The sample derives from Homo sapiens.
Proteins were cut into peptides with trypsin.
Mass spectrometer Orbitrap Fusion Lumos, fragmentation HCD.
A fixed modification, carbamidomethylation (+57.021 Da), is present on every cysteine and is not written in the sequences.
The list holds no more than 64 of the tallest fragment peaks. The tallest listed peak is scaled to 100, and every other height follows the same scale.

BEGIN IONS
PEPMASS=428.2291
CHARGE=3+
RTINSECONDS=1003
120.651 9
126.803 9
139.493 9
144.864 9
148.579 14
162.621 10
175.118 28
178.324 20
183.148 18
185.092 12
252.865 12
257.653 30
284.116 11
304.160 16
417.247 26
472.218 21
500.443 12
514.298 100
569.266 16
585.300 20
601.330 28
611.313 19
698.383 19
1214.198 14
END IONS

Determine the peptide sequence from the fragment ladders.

The 3+ precursor at m/z 428.2291 corresponds to a neutral mass of 1281.665 Da.

y series, C-terminal residue first, counted from water plus a proton (19.018):
y1 175.118: +156.100 = R
y2 304.160: +129.042 = E
y3 417.247: +113.087 = L/I
y4 514.298: +97.051 = P
y5 601.330: +87.032 = S
y6 698.383: +97.053 = P
Remaining mass between the last y ion and MH+: 584.29 = an open gap

b series, reading in from the N-terminus, initial value a proton (1.007):
b? 472.218: +471.211 = an open gap
b? 585.300: +113.082 = L/I

Result: <gap 471.211>LPSPLER, incomplete where a mass is shown. L = Leu or Ile.

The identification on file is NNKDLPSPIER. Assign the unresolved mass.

- NNKD: calculated 471.208, observed 471.211
Peptide mass: 1281.668 Da (calculated).

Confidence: 99%
Assigned peaks: 175.118 y1; 304.160 y2; 417.247 y3; 514.298 y4; 257.653 y4 2+; 601.330 y5; 698.383 y6; 472.218 b4; 585.300 b5; 185.092 internal PS